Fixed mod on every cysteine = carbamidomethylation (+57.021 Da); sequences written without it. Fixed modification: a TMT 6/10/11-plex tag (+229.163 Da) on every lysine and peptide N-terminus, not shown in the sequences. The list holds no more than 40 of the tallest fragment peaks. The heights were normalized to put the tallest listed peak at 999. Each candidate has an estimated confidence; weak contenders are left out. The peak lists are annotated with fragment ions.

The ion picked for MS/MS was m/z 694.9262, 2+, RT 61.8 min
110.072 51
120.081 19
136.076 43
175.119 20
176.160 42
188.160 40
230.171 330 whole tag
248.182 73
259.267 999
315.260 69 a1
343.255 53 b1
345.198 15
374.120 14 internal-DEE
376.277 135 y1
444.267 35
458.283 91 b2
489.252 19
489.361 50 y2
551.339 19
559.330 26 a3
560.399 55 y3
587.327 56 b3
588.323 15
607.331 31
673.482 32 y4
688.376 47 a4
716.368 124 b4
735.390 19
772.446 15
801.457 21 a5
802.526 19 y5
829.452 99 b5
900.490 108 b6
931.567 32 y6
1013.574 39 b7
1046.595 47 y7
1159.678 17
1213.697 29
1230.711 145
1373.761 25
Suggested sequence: IDEELALK
Confidence: 99%
Mods: only the fixed ones
Molecular formula: C57[13C]8H111N11[15N]2O19
Theoretical neutral mass: 1387.8328 Da
Precursor mass error: +3.6 ppm
Bond coverage: 7 of 7
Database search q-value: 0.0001
Protein match: Small ribosomal subunit protein bS16 (rpsP, P21474)
Residues: 51-58
Order taken from the database: none

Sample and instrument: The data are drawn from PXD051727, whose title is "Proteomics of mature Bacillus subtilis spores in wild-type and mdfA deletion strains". Origin (species): Bacillus subtilis PY79. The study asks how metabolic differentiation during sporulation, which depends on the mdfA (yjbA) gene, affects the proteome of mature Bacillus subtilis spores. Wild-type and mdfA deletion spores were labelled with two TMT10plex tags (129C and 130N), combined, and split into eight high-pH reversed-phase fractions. Sample conditions: strain: PY79; material: mature spores; extract: high pH reversed-phase peptide fraction; fraction: 4. Proteolytic enzyme: trypsin. The data come from Orbitrap Fusion.